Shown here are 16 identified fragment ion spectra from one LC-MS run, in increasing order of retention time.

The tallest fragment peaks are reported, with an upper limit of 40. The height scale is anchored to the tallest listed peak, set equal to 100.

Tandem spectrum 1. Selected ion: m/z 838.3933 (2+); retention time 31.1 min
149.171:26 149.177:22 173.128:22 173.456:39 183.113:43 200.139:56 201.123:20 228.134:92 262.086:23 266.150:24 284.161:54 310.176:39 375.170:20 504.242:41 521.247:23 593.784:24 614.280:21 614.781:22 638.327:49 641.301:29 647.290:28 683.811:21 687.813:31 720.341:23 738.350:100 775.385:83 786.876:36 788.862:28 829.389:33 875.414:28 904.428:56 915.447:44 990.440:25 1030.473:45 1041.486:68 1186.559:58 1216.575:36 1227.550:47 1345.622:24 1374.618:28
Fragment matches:
310.176,y2 +YK
638.327,y5 +GRD
775.385,y6 +H
904.428,y7 +E
1041.486,y8 +H
521.247,y8^2
1227.550,y10 +GE
614.280,y10^2
1374.618,y11 +F
687.813,y11^2
788.862,y13^2 +TT
201.123,b2 +VT
683.811,b12^2
183.113,b2-18
284.161,b3-18
173.128,a2
829.389,precursor-18^2
614.781,y10^2+i
Best match: VTTFGEHEHGRDYK (very high)
Chemical formula: C73H106N22O24
Precursor error: -1.8 ppm
Bond coverage: 9 of 13
Neutral mass: 1674.772 Da
Residues the ladder does not order: G5-E6, G10-D12, Y13-K14

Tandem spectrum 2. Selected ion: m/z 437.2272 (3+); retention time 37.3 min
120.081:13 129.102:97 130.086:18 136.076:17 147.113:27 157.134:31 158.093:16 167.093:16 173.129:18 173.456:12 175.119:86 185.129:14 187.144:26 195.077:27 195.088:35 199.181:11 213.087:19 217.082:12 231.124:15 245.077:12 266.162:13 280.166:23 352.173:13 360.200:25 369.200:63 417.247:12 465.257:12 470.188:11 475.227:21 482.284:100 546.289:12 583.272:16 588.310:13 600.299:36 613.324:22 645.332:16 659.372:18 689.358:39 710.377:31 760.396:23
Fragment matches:
175.119,y1 +R
369.200,y3 +GH
482.284,y4 +L
613.324,y5 +M
710.377,y6 +P
600.299,b5
158.093,y1-17
352.173,y3-17
465.257,y4-17
583.272,b5-17
Best match: LKDENPMLGHR (very high)
Chemical formula: C55H92N18O17S
Precursor error: -0.8 ppm
Bond coverage: 5 of 10
Neutral mass: 1308.660 Da
Residues the ladder does not order: L1-N5, G9-H10

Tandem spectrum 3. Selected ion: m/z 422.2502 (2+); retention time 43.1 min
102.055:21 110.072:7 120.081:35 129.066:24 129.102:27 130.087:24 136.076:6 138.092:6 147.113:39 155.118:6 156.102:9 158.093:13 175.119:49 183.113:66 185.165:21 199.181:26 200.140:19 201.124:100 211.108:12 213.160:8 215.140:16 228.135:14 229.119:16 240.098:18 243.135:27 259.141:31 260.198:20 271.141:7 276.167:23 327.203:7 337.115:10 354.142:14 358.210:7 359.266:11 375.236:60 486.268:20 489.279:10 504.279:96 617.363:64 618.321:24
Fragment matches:
147.113,y1 +K
260.198,y2 +L
359.266,y3 +V
129.102,y1-18
130.087,y1-17
240.098,b2-18
354.142,b3-18
102.055,a1
Best match: EQNIVLK (high)
Chemical formula: C37H66N10O12
Precursor error: -0.4 ppm
Bond coverage: 3 of 6
Neutral mass: 842.486 Da
Residues the ladder does not order: E1-I4

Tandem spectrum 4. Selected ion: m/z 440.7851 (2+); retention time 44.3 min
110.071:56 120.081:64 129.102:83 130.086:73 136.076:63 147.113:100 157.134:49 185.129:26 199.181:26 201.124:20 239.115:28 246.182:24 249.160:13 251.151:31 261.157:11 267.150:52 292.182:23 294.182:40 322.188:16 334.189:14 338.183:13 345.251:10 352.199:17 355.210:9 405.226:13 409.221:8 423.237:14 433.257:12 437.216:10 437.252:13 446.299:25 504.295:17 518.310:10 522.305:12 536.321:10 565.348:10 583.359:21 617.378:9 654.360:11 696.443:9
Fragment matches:
147.113,y1 +K
246.182,y2 +V
345.251,y3 +V
446.299,y4 +T
583.359,y5 +H
292.182,y5^2
696.443,y6 +L
185.129,b2 +LA
536.321,b5 +LHT
129.102,y1-18
130.086,y1-17
565.348,y5-18
518.310,b5-18
617.378,b6-18
157.134,a2
201.124,int TV
239.115,int HT
251.151,int LH
322.188,int ALH
334.189,int LHT-18
338.183,int HTV
352.199,int LHT
423.237,int ALHT
437.252,int HTVV
110.071,imm. H
Best match: LALHTVVK (very high)
Chemical formula: C41H73N11O10
Precursor error: +1.7 ppm
Bond coverage: 6 of 7
Neutral mass: 879.556 Da
Residues the ladder does not order: L1-A2

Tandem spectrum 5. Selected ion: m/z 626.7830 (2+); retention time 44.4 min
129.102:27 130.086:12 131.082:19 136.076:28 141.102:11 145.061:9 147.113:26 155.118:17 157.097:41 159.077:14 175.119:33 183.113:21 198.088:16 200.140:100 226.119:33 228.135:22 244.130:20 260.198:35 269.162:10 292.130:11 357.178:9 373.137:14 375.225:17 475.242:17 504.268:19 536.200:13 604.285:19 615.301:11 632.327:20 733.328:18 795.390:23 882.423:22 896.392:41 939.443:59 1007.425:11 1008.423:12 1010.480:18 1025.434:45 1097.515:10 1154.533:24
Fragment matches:
175.119,y1 +R
475.242,y3 +YH
604.285,y4 +E
733.328,y5 +E
896.392,y6 +Y
1025.434,y7 +E
228.135,b2 +NI
357.178,b3 +E
1007.425,y7-18
200.140,a2
136.076,imm. Y
1008.423,y7-18+i
Best match: NIEYEEYHR (very high)
Chemical formula: C55H77N15O19
Precursor error: -0.5 ppm
Bond coverage: 6 of 8
Neutral mass: 1251.551 Da
Residues the ladder does not order: N1-I2, Y7-H8
Apparently also in the isolation window: VGSAGSYQEDIK/2 at m/z 627.30, with y1 147.113, b2 157.097, b3 244.130, y2 260.198, y3 375.225, y4 504.268, y5 632.327, y6 795.390, y7 882.423, y8 939.443, y9 1010.480, y10 1097.515, y11 1154.533

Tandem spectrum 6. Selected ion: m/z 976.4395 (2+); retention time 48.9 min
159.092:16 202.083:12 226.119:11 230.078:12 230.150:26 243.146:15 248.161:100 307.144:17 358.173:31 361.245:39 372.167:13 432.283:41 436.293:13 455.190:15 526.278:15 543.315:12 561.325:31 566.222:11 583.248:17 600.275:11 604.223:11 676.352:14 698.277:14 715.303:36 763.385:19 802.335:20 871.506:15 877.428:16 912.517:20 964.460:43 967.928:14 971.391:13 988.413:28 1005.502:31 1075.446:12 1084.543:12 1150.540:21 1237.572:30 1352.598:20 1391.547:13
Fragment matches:
248.161,y2 +TK
361.245,y3 +L
432.283,y4 +A
561.325,y5 +E
676.352,y6 +D
763.385,y7 +S
877.428,y8 +N
964.460,y9 +S
1150.540,y10 +W
1237.572,y11 +S
1352.598,y12 +D
243.146,b2 +KN
358.173,b3 +D
600.275,b5 +NQ
715.303,b6 +D
802.335,b7 +S
988.413,b8 +W
1075.446,b9 +S
1391.547,b12 +NSD
230.150,y2-18
543.315,y5-18
226.119,b2-17
455.190,b4-17
583.248,b5-17
698.277,b6-17
971.391,b8-17
967.928,precursor-17^2
202.083,int SN
230.078,int ND
159.092,imm. W
Best match: KNDNQDSWSNSDEALTK (very high)
Chemical formula: C79H122N24O34
Precursor error: +4.6 ppm
Bond coverage: 13 of 16
Neutral mass: 1950.864 Da
Residues the ladder does not order: K1-N2, N4-Q5, T16-K17

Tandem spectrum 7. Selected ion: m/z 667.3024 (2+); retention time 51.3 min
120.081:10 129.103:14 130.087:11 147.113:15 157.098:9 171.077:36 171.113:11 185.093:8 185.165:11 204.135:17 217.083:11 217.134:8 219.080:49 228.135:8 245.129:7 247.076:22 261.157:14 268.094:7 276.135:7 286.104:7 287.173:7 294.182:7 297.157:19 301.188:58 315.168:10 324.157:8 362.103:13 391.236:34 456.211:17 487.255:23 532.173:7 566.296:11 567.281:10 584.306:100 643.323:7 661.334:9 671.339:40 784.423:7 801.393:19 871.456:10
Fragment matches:
147.113,y1 +K
261.157,y2 +N
487.255,y4 +PE
584.306,y5 +P
671.339,y6 +S
784.423,y7 +I
871.456,y8 +S
247.076,b2 +DM
362.103,b3 +D
129.103,y1-18
130.087,y1-17
566.296,y5-18
567.281,y5-17
532.173,b5-18
219.080,a2
157.098,int SP-28
185.093,int SP
217.083,int DT
324.157,int PPE
Best match: DMDTSISPPENK (very high)
Chemical formula: C54H88N14O23S
Precursor error: +2.6 ppm
Bond coverage: 9 of 11
Neutral mass: 1332.590 Da
Residues the ladder does not order: D1-M2, P9-E10

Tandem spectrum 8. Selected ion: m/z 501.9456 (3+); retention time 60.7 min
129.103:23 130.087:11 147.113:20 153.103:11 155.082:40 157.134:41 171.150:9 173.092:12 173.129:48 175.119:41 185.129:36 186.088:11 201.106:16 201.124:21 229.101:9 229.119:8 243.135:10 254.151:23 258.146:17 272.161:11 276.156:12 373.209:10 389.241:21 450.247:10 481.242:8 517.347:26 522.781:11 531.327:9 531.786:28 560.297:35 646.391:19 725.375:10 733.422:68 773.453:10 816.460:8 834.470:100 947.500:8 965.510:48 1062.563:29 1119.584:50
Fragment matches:
175.119,y1 +R
517.347,y4 +TIK
646.391,y5 +E
733.422,y6 +S
834.470,y7 +T
965.510,y8 +M
1062.563,y9 +P
531.786,y9^2
1119.584,y10 +G
560.297,y10^2
185.129,b2 +IA
272.161,b3 +S
816.460,y7-18
947.500,y8-18
522.781,y9-18^2
254.151,b3-18
157.134,a2
155.082,int GP
173.129,int SI-28
201.106,int PM-28
201.124,int SI
229.101,int PM
258.146,int SIG
Best match: IASIGPMTSETIKR (very high)
Chemical formula: C64H114N18O21S
Precursor error: +1.5 ppm
Bond coverage: 10 of 13
Neutral mass: 1502.815 Da
Residues the ladder does not order: I1-A2, T11-K13

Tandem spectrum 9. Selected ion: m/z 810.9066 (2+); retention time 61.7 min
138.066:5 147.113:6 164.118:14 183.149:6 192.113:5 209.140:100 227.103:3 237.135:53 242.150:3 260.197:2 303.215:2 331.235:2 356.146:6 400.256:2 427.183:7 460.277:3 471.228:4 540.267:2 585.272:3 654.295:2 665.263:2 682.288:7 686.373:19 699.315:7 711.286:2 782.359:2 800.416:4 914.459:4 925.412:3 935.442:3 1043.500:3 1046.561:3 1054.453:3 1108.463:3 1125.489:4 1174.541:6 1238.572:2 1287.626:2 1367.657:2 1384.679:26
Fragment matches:
147.113,y1 +K
260.197,y2 +I
331.235,y3 +A
460.277,y4 +E
686.373,y6 +PE
800.416,y7 +N
914.459,y8 +N
1043.500,y9 +E
1174.541,y10 +M
1287.626,y11 +L
1384.679,y12 +P
237.135,b2 +HV
935.442,b8
1367.657,y12-17
209.140,a2
227.103,int PE
356.146,int PEE
427.183,int PEEA
471.228,int PLME
540.267,int PEEAI
585.272,int PLMEN
699.315,int PLMENN
Best match: HVPLMENNPEEAIK (very high)
Chemical formula: C70H113N19O23S
Precursor error: +0.6 ppm
Bond coverage: 11 of 13
Neutral mass: 1619.799 Da
Residues the ladder does not order: H1-V2, P9-E10

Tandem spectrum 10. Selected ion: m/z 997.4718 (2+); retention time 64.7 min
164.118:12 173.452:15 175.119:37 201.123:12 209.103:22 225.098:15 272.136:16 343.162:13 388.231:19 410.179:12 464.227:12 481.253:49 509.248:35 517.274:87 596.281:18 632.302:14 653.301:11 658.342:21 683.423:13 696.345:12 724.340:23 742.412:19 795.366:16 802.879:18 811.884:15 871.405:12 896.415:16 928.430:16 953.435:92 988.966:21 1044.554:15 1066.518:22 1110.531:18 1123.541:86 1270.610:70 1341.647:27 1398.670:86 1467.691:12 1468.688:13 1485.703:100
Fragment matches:
175.119,y1 +R
388.231,y3 +VN
517.274,y4 +E
632.302,y5 +D
795.366,y6 +Y
896.415,y7 +T
953.435,y8 +G
1066.518,y9 +I
1123.541,y10 +G
1270.610,y11 +F
1341.647,y12 +A
1398.670,y13 +G
1485.703,y14 +S
811.884,y15^2 +H
201.123,b2 +VT
509.248,b5 +GNH
596.281,b6 +S
653.301,b7 +G
724.340,b8 +A
871.405,b9 +F
928.430,b10 +G
272.136,y2-17
1467.691,y14-18
1468.688,y14-17
802.879,y15-18^2
481.253,a5
696.345,a8
988.966,precursor-17^2
225.098,int HS
343.162,int EVN
410.179,int TGNH
Best match: VTGNHSGAFGIGTYDEVNR (very high)
Chemical formula: C85H128N26O30
Precursor error: +0.0 ppm
Bond coverage: 15 of 18
Neutral mass: 1992.929 Da
Residues the ladder does not order: V1-T2, G3-N4, V17-N18

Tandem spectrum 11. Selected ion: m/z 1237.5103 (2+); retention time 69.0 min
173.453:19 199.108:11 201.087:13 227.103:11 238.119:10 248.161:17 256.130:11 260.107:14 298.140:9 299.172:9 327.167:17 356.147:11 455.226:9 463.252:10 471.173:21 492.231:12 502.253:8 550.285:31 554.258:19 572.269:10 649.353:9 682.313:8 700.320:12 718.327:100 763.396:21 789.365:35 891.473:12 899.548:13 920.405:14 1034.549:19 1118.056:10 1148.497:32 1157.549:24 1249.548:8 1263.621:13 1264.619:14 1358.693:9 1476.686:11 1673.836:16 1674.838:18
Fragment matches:
248.161,y2 +TK
492.231,y4 +ED
718.327,y6 +PE
789.365,y7 +A
920.405,y8 +M
1148.497,y10 +PM
1249.548,y11 +T
201.087,b2 +AE
700.320,y6-18
298.140,int APE
356.147,int PEE
471.173,int PEED
Best match: AEMQTSTMSEETPMMAPEEDTK (high)
Chemical formula: C98H160N24O42S4
Precursor error: +2.2 ppm
Bond coverage: 8 of 21
Neutral mass: 2473.006 Da
Residues the ladder does not order: A1-E2, M3-E11, P13-M14, P17-E18, E19-D20, T21-K22

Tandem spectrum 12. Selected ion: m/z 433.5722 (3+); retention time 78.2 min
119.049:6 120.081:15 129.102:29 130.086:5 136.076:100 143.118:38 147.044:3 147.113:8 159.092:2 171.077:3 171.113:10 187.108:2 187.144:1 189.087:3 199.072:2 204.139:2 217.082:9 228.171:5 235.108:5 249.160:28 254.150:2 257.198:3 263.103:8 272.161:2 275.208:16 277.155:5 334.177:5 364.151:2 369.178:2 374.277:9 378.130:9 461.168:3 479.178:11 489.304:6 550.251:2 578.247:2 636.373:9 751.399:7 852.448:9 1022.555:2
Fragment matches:
147.113,y1 +K
275.208,y2 +K
374.277,y3 +V
489.304,y4 +D
636.373,y5 +F
751.399,y6 +D
852.448,y7 +T
1022.555,y9 +GL
277.155,b2 +YL
334.177,b3 +G
129.102,y1-18
130.086,y1-17
257.198,y2-18
249.160,a2
143.118,int LG-28
171.113,int LG
189.087,int TD-28
199.072,int TD-18
217.082,int TD
228.171,int VK
235.108,int DF-28
254.150,int GLT-18
263.103,int DF
272.161,int GLT
364.151,int TDF
378.130,int DFD
479.178,int TDFD
120.081,imm. F
136.076,imm. Y
Best match: YLGLTDFDVKK (very high)
Chemical formula: C61H95N13O18
Precursor error: +2.3 ppm
Bond coverage: 9 of 10
Neutral mass: 1297.695 Da
Residues the ladder does not order: Y1-L2

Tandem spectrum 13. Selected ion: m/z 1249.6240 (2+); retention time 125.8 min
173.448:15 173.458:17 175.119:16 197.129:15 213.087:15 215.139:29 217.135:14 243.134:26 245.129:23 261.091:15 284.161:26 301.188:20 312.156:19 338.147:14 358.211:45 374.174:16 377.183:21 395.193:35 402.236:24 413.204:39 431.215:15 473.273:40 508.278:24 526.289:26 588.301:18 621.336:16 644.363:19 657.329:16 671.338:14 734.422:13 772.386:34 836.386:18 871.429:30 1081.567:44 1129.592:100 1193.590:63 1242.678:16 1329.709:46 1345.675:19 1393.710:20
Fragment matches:
301.188,y3 +GPK
402.236,y4 +T
473.273,y5 +A
588.301,y6 +D
836.386,y8 +TM(+15.99)
1193.590,y11 +PFI
1393.710,y13 +SL
243.134,b2 +EL
431.215,b4 +ST
284.161,y3-17
671.338,y7-64
772.386,y8-64
1129.592,y11-64
1242.678,y12-64
1329.709,y13-64
312.156,b3-18
413.204,b4-18
526.289,b5-18
657.329,b6-18
215.139,a2
358.211,int LPF
374.174,int LME
Best match: ELSTLMETSISLPFITM(+15.99)DATGPK (high)
Chemical formula: C109H180N24O38S2
Precursor error: +0.1 ppm
Bond coverage: 9 of 22
Neutral mass: 2497.233 Da
Residues the ladder does not order: E1-L2, S3-T4, L5-I10, S11-L12, P13-I15, T16-M17, G21-K23

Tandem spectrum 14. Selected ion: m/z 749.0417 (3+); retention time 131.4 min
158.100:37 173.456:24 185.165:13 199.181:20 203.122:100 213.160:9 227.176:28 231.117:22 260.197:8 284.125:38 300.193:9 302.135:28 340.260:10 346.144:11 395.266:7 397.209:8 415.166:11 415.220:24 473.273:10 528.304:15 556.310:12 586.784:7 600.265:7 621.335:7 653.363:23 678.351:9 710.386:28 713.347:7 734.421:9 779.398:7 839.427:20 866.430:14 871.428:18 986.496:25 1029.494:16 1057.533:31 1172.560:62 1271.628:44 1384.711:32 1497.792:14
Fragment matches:
260.197,y2 +LK
621.335,y5 +ETM
678.351,y6 +G
779.398,y7 +T
866.430,y8 +S
1029.494,y9 +Y
600.265,b6
713.347,b7 +I
Best match: IDANGEIINYLYSTGETMLK (high)
Chemical formula: C99H157N23O34S
Precursor error: +2.2 ppm
Bond coverage: 8 of 19
Neutral mass: 2244.103 Da
Residues the ladder does not order: I1-E6, I8-L11, E16-M18, L19-K20

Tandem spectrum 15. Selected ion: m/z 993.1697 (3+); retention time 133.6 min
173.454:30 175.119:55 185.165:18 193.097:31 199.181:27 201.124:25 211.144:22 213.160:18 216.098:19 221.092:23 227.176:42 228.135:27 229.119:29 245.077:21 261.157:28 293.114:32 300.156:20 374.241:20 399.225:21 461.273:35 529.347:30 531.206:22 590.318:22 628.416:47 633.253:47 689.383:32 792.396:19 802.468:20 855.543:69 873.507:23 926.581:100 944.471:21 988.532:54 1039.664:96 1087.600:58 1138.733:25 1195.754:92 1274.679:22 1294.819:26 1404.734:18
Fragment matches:
261.157,y2 +NK
374.241,y3 +L
461.273,y4 +S
590.318,y5 +E
689.383,y6 +V
802.468,y7 +L
873.507,y8 +A
988.532,y9 +D
1087.600,y10 +V
300.156,int DAL
399.225,int LVDA
Best match: VGLTSSANNVNLDEM(+15.99)DTLVDALVESLNK (high)
Chemical formula: C124H209N33O49S
Precursor error: +9.2 ppm
Bond coverage: 9 of 27
Neutral mass: 2976.487 Da
Residues the ladder does not order: V1-L18, N27-K28
Apparently also in the isolation window: DASQENPTFDGDIYEVGVIANIVQIIR/3 at m/z 992.84, with y1 175.119, y4 529.347, b5 531.206, y5 628.416, y7 855.543, y8 926.581, y9 1039.664, y10 1138.733, y11 1195.754, y12 1294.819

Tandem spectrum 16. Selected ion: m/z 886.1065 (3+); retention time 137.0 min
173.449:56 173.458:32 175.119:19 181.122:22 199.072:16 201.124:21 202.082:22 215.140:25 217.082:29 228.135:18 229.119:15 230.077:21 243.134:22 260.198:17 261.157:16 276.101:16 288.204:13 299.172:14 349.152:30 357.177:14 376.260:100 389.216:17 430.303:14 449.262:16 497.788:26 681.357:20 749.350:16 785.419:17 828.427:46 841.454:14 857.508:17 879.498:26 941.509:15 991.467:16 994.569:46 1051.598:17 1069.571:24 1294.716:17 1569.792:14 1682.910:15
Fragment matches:
175.119,y1 +R
389.216,y3 +VD
857.508,y7
994.569,y8 +H
497.788,y8^2
841.454,y15^2
217.082,b2 +TD
199.072,b2-18
Best match: TDEETGQTIISGMGELHLEIIVDR (high)
Chemical formula: C112H186N30O42S
Precursor error: -3.2 ppm
Bond coverage: 6 of 23
Neutral mass: 2655.298 Da
Residues the ladder does not order: T1-D2, E3-I9, I10-L16, L18-I21, V22-D23

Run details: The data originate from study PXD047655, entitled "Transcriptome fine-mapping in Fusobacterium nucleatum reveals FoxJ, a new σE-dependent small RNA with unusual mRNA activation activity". Organism(s): Fusobacterium nucleatum subsp. nucleatum ATCC 23726. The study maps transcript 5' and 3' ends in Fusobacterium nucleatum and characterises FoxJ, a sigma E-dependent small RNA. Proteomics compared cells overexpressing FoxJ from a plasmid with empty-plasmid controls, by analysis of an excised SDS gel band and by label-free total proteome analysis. Experimental condition: strain: ATCC 23726; material: cells; genome: NZ_CP028109.1. Enzyme: trypsin. Measured on Orbitrap Fusion (HCD).